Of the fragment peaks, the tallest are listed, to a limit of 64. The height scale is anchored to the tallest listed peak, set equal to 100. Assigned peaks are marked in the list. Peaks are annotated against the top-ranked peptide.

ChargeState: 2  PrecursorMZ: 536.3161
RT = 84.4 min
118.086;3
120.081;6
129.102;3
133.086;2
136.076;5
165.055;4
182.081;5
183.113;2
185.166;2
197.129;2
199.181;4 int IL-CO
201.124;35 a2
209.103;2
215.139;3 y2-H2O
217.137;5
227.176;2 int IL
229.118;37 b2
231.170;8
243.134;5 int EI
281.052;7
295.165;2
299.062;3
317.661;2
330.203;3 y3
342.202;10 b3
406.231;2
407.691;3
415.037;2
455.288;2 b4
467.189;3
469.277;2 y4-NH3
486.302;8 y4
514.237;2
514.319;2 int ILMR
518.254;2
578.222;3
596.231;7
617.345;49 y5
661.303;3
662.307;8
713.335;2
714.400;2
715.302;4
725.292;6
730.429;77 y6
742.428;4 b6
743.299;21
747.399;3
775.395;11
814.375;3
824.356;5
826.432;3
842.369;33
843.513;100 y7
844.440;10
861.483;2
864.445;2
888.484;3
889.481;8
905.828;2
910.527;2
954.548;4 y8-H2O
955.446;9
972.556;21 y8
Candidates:
#1 VEILMRPTI, 0.99
Formula: C48H86N12O13S | Monoisotopic mass: 1070.6158 Da | Backbone bonds with an ion: 6 of 8 | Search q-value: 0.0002 | Order not fixed by the main ion series: P7-I9
Likely also present: EEHAEFVLV (2+), giving y1 118.09, y2 231.17, b4 467.19, b5 596.23, b6 743.30, b7 842.37

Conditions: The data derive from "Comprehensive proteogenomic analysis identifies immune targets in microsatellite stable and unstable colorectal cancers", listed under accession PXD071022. The sample under study is from Homo sapiens. Experimental condition: material: primary tumor tissue (large intestine); clinical group: mucinous adenocarcinoma; extract: HLA class I peptides (W6/32 immunoprecipitation). Proteolytic digestion was not part of the sample preparation. Instrument for these spectra: Orbitrap Ascend.